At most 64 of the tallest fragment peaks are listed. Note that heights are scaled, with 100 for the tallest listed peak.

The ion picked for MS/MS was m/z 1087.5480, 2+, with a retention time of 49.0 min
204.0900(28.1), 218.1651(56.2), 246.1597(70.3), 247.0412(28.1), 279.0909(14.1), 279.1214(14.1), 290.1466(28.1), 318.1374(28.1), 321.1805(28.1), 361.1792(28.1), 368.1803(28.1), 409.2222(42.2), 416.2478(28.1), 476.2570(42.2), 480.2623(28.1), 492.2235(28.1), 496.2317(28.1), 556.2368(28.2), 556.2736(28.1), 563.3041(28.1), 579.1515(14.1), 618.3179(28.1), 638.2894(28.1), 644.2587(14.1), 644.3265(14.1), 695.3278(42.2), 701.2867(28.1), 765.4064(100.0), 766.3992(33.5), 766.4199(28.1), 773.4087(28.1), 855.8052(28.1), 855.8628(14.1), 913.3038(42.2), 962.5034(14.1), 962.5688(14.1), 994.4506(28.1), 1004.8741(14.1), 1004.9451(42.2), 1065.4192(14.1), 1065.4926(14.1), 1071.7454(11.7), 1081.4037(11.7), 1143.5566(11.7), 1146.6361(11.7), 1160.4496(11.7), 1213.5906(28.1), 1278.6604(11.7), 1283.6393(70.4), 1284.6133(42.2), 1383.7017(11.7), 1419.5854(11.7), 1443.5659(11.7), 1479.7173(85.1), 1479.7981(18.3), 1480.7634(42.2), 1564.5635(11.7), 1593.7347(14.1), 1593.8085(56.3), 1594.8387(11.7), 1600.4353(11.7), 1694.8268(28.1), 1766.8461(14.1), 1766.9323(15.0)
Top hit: [iTRAQ4plex]-TYATNPVAFANDFAAAMVR
Estimated probability: 99%
Modifications: an iTRAQ 4-plex tag on the N-terminus | Calculated monoisotopic mass: 2173.0748 Da | Precursor mass error: +3.1 ppm | Explained intensity: 35% | Backbone bonds with an ion: 9 of 18 | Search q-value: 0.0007 | Source protein: Peroxidase (COLO4_33603, A0A1R3GSD2) | Taxon: Corchorus olitorius | Residues the ladder does not order: P6-V7, F9-D12, F13-A15, A16-R19
Fragment matches:
mz,ion
476.2570,y4+
765.4064,y7+
1283.6393,y12+
1479.7173,y14+
1593.8085,y15+
1694.8268,y16+
246.1597,b1+
409.2222,b2+
480.2623,b3+
962.5034,b8+
563.3041,b4-H2O+
218.1651,a1+

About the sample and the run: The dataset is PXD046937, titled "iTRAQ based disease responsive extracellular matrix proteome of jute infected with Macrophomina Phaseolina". Organism(s): Corchorus olitorius. Sample details: run type: fraction series; material: seedling extracellular matrix; extract: CaCl2-extracted cell wall proteins; itraq mix: uninfected control (114), Macrophomina phaseolina infected 24 h (115), 48 h (116), 96 h (117); fraction: SCX fraction 4. The protease used was trypsin. Instrument of acquisition: TripleTOF 6600.